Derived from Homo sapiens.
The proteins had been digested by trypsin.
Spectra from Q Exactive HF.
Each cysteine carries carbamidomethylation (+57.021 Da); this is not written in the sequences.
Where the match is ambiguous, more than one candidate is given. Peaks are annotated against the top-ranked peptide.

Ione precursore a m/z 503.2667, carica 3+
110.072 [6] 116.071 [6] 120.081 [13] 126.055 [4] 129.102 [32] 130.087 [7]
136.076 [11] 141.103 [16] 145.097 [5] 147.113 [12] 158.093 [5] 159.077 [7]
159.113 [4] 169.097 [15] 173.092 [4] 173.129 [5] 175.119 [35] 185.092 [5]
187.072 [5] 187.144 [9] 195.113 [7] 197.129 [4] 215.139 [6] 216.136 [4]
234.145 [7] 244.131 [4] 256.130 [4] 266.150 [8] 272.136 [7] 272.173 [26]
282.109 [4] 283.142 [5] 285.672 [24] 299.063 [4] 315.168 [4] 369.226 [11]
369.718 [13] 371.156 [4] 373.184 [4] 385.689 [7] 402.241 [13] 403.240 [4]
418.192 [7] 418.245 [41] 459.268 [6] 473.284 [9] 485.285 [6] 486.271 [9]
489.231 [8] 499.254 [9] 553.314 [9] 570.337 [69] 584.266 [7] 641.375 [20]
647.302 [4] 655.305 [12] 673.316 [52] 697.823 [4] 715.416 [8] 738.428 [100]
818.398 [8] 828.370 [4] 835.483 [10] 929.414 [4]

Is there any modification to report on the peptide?
None to report.

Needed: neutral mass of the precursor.
Result 1506.778 Da; calc: (m/z − 1.00728) × 3.

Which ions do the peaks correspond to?
738.428 [y7], 570.337 [y5], 673.316 [b7], 418.245 [y8^2], 175.119 [y1], 285.672 [y5^2], 641.375 [y6], 141.103 [internal AP-CO], 169.097 [internal AP], 369.718 [y7^2], 655.305 [b7-H2O], 835.483 [y8], 473.284 [y4], 553.314 [y5-NH3], 266.150 [internal APP], 418.192 [b4], 159.077 [internal SA], 195.113 [internal PP], 584.266 [b6-H2O], 385.689 [b8^2], 185.092 [internal PS], 158.093 [y1-NH3], 283.142 [internal PAN], 371.156 [internal DPSA], 256.130 [internal PSA], 216.136 [internal SK], 244.131 [internal KD]

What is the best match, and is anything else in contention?
SSKDPSAPPAPANLR
Confidence: 99%
Competing matches: none